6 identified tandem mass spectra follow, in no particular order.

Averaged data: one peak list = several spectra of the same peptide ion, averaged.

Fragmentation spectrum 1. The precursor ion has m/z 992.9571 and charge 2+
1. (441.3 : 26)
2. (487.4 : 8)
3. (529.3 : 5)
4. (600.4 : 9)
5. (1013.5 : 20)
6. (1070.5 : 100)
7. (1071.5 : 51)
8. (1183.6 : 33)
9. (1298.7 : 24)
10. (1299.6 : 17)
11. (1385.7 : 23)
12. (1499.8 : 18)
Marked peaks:
mz,ion
441.3,y3
1013.5,y8
1070.5,y9
1183.6,y10
1298.7,y11
1385.7,y12
1499.8,y13
600.4,b6
1071.5,y9 isotope
1299.6,y11 isotope
Candidate: ILDGSNSDIGANSYHMYK (fairly high)
PTMs: none
Explained intensity: 96%
Protein match: 4-hydroxy-7-methoxy-3-oxo-3,4-dihydro-2H-1,4-benzoxazin-2-yl glucoside beta-D-glucosidase 1, chloroplastic (GLU1, P49235)
Residues whose order the peaks leave open: I1-S5, A11-H15, M16-K18

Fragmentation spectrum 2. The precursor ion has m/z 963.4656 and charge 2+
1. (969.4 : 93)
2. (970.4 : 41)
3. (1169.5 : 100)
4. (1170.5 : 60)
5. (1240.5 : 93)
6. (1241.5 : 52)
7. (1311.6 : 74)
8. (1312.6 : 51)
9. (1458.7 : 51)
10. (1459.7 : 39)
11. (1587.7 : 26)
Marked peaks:
mz,ion
969.4,y9
1169.5,y11
1240.5,y12
1311.6,y13
1458.7,y14
1587.7,y15
970.4,y9 isotope
1170.5,y11 isotope
1241.5,y12 isotope
1312.6,y13 isotope
1459.7,y14 isotope
Candidate: IPQEFAASLTGGSFEESR (fairly high)
PTMs: none
Explained intensity: 100%
Residues whose order the peaks leave open: I1-Q3, S8-L9, T10-R18

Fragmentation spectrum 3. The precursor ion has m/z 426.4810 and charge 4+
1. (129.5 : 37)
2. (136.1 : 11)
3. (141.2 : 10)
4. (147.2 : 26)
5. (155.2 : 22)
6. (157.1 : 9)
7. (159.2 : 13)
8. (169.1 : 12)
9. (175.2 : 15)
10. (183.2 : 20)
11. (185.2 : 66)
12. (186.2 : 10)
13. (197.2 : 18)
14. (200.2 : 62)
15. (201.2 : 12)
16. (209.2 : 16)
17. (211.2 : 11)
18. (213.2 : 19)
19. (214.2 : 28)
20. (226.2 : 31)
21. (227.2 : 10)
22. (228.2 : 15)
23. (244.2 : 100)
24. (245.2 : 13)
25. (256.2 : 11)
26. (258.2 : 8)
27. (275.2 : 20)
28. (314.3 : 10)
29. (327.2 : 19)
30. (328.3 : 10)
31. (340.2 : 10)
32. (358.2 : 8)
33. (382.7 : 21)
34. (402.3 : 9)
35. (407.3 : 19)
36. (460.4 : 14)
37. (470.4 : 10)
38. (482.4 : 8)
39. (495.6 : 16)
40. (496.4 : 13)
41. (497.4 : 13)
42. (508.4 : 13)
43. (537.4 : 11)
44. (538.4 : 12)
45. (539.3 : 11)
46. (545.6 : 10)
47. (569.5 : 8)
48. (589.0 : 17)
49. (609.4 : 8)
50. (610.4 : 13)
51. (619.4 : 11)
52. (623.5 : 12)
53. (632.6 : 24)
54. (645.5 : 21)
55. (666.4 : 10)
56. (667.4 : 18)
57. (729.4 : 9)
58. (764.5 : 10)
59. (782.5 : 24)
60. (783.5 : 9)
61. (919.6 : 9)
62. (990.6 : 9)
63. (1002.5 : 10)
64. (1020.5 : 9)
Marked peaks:
mz,ion
147.2,y1
244.2,y2
407.3,y3
508.4,y4
645.5,y5
782.5,y6
919.6,y7
460.4,y7 2+
990.6,y8
545.6,y9 2+
589.0,y10 2+
632.6,y11 2+
213.2,b2
327.2,b3
226.2,y2-H2O
764.5,y6-H2O
185.2,a2
136.1,Imm-Y
783.5,y6 isotope
Candidate: IVNLSSVAHHHTYPK (high)
PTMs: none
Explained intensity: 41%
Residues whose order the peaks leave open: I1-V2

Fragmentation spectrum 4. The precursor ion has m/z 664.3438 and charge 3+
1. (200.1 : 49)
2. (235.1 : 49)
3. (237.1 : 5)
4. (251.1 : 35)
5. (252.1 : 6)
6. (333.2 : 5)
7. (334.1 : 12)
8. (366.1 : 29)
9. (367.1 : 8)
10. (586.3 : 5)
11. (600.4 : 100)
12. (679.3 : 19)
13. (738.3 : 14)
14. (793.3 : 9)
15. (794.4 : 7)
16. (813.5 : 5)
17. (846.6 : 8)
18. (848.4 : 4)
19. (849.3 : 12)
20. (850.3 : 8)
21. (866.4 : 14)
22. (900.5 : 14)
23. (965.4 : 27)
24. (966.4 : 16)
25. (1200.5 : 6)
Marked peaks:
mz,ion
738.3,y6
866.4,y7
965.4,y8
600.4,y10 2+
813.5,y14 2+
251.1,b2
366.1,b3
793.3,b14 2+
367.1,b3 isotope
966.4,y8 isotope
Candidate: IHDVVLDPHVQGFQQMK (fairly high)
PTMs: none
Explained intensity: 55%
Protein match: Methionine S-methyltransferase (MMT1, Q8W519)
Residues whose order the peaks leave open: I1-H2, V4-D7, P8-H9, G12-Q14, Q15-K17

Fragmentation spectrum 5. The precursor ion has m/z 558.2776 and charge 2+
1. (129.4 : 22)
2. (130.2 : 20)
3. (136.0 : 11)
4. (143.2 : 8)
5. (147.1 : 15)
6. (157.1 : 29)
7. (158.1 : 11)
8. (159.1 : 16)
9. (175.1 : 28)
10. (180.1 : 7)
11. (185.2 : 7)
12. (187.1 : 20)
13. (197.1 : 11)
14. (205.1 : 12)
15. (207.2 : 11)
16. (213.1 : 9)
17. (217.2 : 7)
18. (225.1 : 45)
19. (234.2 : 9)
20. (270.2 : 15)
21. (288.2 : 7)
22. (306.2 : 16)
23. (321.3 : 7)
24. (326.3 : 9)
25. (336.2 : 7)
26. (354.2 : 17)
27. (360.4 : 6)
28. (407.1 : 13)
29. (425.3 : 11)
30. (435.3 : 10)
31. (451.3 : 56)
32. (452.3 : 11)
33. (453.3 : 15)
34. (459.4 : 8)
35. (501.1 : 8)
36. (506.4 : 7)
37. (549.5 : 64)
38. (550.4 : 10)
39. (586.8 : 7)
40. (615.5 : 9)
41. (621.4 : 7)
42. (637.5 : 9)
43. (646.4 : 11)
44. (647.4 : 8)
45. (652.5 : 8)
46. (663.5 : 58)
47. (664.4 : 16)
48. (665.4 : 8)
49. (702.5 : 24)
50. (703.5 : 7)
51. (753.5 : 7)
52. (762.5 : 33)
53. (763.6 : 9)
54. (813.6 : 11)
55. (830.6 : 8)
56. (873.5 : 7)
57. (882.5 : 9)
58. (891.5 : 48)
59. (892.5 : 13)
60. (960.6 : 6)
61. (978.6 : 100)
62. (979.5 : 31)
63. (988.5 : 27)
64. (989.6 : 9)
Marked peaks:
mz,ion
175.1,y1
451.3,y3
663.5,y5
762.5,y6
891.5,y7
978.6,y8
225.1,b2
354.2,b3
453.3,b4
157.1,y1-H2O
321.3,y2-NH3
646.4,y5-NH3
873.5,y7-H2O
960.6,y8-H2O
207.2,b2-H2O
336.2,b3-H2O
435.3,b4-H2O
197.1,a2
326.3,a3
425.3,a4
549.5,precursor-H2O 2+
136.0,Imm-Y
452.3,y3 isotope
664.4,y5 isotope
763.6,y6 isotope
892.5,y7 isotope
979.5,y8 isotope
Candidate: HSEVPDIYR (high)
PTMs: none
Explained intensity: 62%
Residues whose order the peaks leave open: P5-D6, I7-Y8

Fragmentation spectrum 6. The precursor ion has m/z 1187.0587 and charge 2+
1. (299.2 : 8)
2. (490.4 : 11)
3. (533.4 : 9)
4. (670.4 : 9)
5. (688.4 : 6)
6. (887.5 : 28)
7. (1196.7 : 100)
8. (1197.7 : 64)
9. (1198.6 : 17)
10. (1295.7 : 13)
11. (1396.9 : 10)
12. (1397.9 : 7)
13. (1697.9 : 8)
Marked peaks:
mz,ion
887.5,y8
1196.7,y11
1295.7,y12
1396.9,y13
1697.9,y16
490.4,b5
533.4,a6
1197.7,y11 isotope
1397.9,y13 isotope
Candidate: GGVYLADGDETVPVLSAGYMC[Carbamidomethyl]AK (fairly high)
PTMs: carbamidomethylation on C21
Explained intensity: 86%
Residues whose order the peaks leave open: G1-L5, A6-D7, G8-E10, P13-L15, S16-K23

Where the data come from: Organism(s): Zea mays. Fragment ions were generated by HCD. Fragment masses are of low resolution, good to about 0.5 m/z.